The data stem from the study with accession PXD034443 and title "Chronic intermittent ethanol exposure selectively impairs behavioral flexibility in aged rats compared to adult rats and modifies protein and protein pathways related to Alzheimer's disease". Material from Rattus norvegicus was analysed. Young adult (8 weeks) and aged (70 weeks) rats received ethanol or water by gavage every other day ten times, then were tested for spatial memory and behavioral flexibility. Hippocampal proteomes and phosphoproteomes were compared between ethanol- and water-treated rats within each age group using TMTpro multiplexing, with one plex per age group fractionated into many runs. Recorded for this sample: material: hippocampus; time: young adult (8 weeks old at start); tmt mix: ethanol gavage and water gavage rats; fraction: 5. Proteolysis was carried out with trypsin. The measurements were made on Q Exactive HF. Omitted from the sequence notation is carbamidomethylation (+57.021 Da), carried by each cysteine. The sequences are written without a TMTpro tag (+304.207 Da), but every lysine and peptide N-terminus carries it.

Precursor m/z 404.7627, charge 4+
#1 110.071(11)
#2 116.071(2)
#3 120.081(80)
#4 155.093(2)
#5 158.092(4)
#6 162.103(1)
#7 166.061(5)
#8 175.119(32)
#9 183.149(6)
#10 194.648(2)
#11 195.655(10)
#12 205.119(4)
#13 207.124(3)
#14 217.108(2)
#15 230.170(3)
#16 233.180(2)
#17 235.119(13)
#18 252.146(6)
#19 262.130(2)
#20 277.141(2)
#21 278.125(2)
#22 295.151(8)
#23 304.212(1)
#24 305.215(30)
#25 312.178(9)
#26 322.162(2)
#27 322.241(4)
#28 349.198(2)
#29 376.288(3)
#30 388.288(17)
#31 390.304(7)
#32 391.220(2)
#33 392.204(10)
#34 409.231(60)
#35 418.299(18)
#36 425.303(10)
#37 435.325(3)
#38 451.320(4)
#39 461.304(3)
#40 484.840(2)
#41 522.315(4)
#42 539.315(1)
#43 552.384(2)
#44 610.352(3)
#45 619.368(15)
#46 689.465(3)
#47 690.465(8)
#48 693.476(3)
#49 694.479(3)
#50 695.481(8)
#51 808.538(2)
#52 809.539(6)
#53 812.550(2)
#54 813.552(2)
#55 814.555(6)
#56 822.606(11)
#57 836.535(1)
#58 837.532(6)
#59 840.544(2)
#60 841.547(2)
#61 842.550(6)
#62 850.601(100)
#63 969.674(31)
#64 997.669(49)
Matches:
#1 IKFPLPHR (99%)
Calculated mass: 1615.0219 Da
Explained intensity: 75%
Cleavages seen: 7 of 7
Precursor neutral mass: 1615.022 Da
Order not shown by the fragments: none
Marked peaks: 850.601 b(2), 120.081 imm F, 409.231 y(3), 997.669 b(3), 175.119 y(1), 969.674 a(3), 305.215 tag ion, 418.299 b(1), 619.368 y(5), 235.119 PH internal, 822.606 a(2), 110.071 imm H, 392.204 y(3)-NH3, 312.178 y(2), 295.151 y(2)-NH3, 390.304 a(1), 205.119 y(3)++, 522.315 y(4), 158.092 y(1)-NH3, 207.124 PH-CO internal, 391.220 y(3)-H2O